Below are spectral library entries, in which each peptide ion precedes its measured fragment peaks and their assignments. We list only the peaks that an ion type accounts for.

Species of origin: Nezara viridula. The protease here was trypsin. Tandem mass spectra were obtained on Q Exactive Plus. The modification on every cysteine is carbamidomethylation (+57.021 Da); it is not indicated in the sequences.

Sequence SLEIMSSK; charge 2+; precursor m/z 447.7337
- 84.081 : 18 Imm-K-NH3
- 86.097 : 521 Imm-L/I
- 102.055 : 17 Imm-E
- 104.053 : 35 Imm-M
- 129.102 : 118 y1-H2O
- 130.086 : 21 y1-NH3
- 147.113 : 156 y1
- 173.128 : 1000 a2
- 201.124 : 254 b2
- 234.145 : 57 y2
- 243.134 : 37 int. LE
- 321.177 : 125 y3
- 330.164 : 37 b3
- 452.217 : 121 y4
- 565.301 : 132 y5
- 676.332 : 76 y6-H2O
- 694.344 : 268 y6
Estimated confidence: confident

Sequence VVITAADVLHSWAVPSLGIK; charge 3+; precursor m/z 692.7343
- 147.113 : 62 y1
- 171.149 : 1000 a2
- 187.144 : 97 int. IT-CO
- 197.128 : 52 int. VP
- 199.144 : 771 b2
- 215.139 : 114 int. IT
- 251.150 : 32 int. LH
- 258.107 : 32 int. AAD
- 260.196 : 19 y2
- 268.166 : 61 int. AVP
- 312.228 : 81 b3
- 317.218 : 123 y3
- 355.196 : 53 int. AVPS
- 357.175 : 34 int. AADV
- 359.155 : 74 int. TAAD
- 413.276 : 40 b4
- 430.300 : 42 y4
- 468.279 : 33 int. PSLGI
- 517.332 : 19 y5
- 597.835 : 131 y11++
- 614.386 : 672 y6
- 654.373 : 43 y12++
- 703.911 : 56 y13++
- 713.453 : 129 y7
- 761.422 : 86 y14++
- 784.489 : 149 y8
- 796.942 : 182 y15++
- 823.459 : 30 y16-H2O++
- 832.460 : 338 y16++
- 873.979 : 35 y17-H2O++
- 874.478 : 67 y17-NH3++
- 882.986 : 562 y17++
- 930.521 : 82 y18-H2O++
- 939.526 : 570 y18++
- 970.568 : 150 y9
- 989.058 : 41 y19++
- 1057.603 : 342 y10
- 1194.661 : 299 y11
- 1307.749 : 106 y12
Estimated confidence: confident

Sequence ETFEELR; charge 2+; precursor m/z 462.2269
- 74.061 : 54 Imm-T
- 84.045 : 63 Imm-E-H2O
- 86.097 : 503 Imm-L/I
- 102.055 : 103 a1
- 120.081 : 1000 Imm-F
- 158.093 : 20 y1-NH3
- 175.119 : 196 y1
- 203.102 : 82 a2
- 213.086 : 132 b2-H2O
- 221.128 : 89 int. TF-CO
- 231.095 : 43 b2
- 249.123 : 80 int. TF
- 259.092 : 25 int. EE
- 277.117 : 108 int. FE
- 288.202 : 246 y2
- 338.176 : 84 y5-H2O++
- 347.181 : 101 y5++
- 360.154 : 33 b3-H2O
- 399.236 : 43 y3-H2O
- 406.161 : 22 int. FEE
- 417.246 : 407 y3
- 528.277 : 158 y4-H2O
- 546.287 : 455 y4
- 693.354 : 313 y5
- 794.399 : 20 y6
Estimated confidence: confident

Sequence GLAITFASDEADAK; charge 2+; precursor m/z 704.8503
- 120.081 : 39 Imm-F
- 129.103 : 39 y1-H2O
- 143.118 : 228 a2
- 147.113 : 58 y1
- 157.133 : 181 int. LA-CO
- 171.113 : 413 b2
- 185.128 : 68 int. LA
- 187.144 : 21 int. IT-CO
- 197.128 : 134 int. IT-H2O
- 200.139 : 72 y2-H2O
- 215.139 : 69 int. IT
- 218.149 : 119 y2
- 221.128 : 56 int. TF-CO
- 242.150 : 1000 b3
- 249.123 : 46 int. TF
- 268.165 : 28 int. AIT-H2O
- 286.177 : 56 int. AIT
- 320.160 : 26 int. TFA
- 327.239 : 160 a4
- 333.177 : 73 y3
- 355.234 : 88 b4
- 404.213 : 78 y4
- 428.288 : 41 a5
- 438.272 : 27 b5-H2O
- 456.281 : 68 b5
- 527.740 : 22 y10++
- 533.255 : 113 y5
- 575.272 : 22 y11-H2O++
- 585.341 : 24 b6-H2O
- 610.795 : 31 y12-H2O++
- 648.282 : 92 y6
- 695.846 : 47 prec-H2O++
- 717.308 : 24 y7-H2O
- 735.314 : 349 y7
- 806.351 : 474 y8
- 953.419 : 541 y9
- 1036.460 : 66 y10-H2O
- 1054.468 : 935 y10
- 1167.551 : 148 y11
- 1238.585 : 89 y12
Estimated confidence: confident

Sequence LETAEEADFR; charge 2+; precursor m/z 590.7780
- 84.045 : 97 Imm-E-H2O
- 86.097 : 840 Imm-L/I
- 102.055 : 130 Imm-E
- 120.081 : 270 Imm-F
- 145.097 : 146 int. TA-CO
- 155.081 : 27 int. TA-H2O
- 173.092 : 209 int. TA
- 175.119 : 142 y1
- 201.087 : 32 int. AE
- 215.139 : 782 a2
- 241.081 : 29 int. EE-H2O
- 243.134 : 645 b2
- 259.092 : 53 int. EE
- 284.124 : 73 int. ETA-H2O
- 302.134 : 56 int. ETA
- 322.187 : 793 y2
- 326.170 : 75 b3-H2O
- 344.182 : 116 b3
- 397.209 : 62 b4-H2O
- 431.177 : 20 int. ETAE
- 437.215 : 100 y3
- 460.709 : 60 y8-H2O++
- 508.252 : 256 y4
- 637.294 : 350 y5
- 748.330 : 24 y6-H2O
- 766.336 : 466 y6
- 837.372 : 365 y7
- 938.421 : 1000 y8
- 1049.453 : 73 y9-H2O
- 1067.472 : 104 y9
Estimated confidence: confident